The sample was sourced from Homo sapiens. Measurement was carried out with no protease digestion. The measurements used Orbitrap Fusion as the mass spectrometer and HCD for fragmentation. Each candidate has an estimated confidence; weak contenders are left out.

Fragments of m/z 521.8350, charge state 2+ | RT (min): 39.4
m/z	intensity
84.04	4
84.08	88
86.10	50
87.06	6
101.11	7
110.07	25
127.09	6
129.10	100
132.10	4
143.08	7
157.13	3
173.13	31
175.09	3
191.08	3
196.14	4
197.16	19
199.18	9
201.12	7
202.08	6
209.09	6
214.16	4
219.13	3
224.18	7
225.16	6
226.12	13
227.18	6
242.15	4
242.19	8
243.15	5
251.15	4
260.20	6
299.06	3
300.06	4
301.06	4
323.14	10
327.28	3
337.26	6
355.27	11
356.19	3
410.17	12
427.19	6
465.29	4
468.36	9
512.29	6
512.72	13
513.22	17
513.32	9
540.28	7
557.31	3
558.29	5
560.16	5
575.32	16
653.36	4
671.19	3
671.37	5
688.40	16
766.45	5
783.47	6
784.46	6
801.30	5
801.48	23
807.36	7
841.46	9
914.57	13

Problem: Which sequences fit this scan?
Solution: KLIISNNKL (firm, 99%)

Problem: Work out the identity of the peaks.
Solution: {"84.08": "imm. K-NH3", "86.10": "imm. L/I", "801.48": "y7", "575.32": "y5", "688.40": "y6", "914.57": "y8", "355.27": "b3", "468.36": "b4", "513.32": "prec-NH3++", "242.19": "b2", "101.11": "a1", "224.18": "b2-H2O", "784.46": "y7-NH3", "260.20": "y2", "225.16": "b2-NH3", "337.26": "b3-H2O", "87.06": "imm. N", "783.47": "b7", "558.29": "y5-NH3", "766.45": "b7-NH3", "671.37": "y6-NH3", "132.10": "y1", "557.31": "y5-H2O", "327.28": "a3"}

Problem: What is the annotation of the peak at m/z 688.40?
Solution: It is y6 at m/z 688.40: the last 6 residues (ISNNKL), charge 1+.